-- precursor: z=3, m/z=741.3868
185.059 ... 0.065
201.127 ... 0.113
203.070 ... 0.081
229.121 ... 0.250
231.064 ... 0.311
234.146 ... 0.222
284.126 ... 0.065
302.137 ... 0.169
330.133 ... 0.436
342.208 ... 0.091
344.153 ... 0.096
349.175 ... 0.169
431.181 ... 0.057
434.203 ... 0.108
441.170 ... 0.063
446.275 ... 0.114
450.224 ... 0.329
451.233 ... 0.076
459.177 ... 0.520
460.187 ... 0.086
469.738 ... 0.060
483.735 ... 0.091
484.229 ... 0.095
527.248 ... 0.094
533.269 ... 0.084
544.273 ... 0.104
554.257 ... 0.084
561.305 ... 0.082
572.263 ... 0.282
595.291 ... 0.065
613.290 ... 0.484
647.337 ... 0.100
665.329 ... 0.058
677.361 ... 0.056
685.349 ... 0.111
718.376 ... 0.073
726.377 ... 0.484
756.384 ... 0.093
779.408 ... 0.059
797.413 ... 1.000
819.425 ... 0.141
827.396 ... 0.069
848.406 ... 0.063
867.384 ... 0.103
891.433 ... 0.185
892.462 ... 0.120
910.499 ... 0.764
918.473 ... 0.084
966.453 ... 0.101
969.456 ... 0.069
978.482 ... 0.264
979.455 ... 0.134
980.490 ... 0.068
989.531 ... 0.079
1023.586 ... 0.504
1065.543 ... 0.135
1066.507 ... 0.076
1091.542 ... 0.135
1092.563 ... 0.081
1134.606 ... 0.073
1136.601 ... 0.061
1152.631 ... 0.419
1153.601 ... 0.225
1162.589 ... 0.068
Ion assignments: 647.34 [y6+], 718.38 [y7+ +A], 819.43 [y8+ +T], 989.53 [y10+ +AV], 1136.60 [y11+ +F], 726.38 [y14++ +ESV], 451.23 [y9-NH3++], 969.46 [b9-H2O+]
Top candidate: IQSALEEESVFAVTAVNASEK (0.90)
Elemental formula: C96H156N24O36
Monoisotopic mass: 2221.1114 Da
Mass error: +12.2 ppm
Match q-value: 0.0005
Protein's organism: Homo sapiens
Probably mixed in: GHSHFVSDVVISSDGQFALSGSWDGTLR, charge 4, m/z 741.12; its peaks: 446.28 [y4+], 561.31 [y5+], 867.38 [b8+], 891.43 [y8+], 966.45 [b9+], 1162.59 [y11+]

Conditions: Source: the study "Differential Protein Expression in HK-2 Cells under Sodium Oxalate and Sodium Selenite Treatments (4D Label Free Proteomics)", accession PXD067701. The analysed material came from Homo sapiens. Sample conditions: strain: HK-2; material: cells; treatment: sodium oxalate. Protease used: trypsin. How were the spectra acquired? On Q Exactive, using HCD.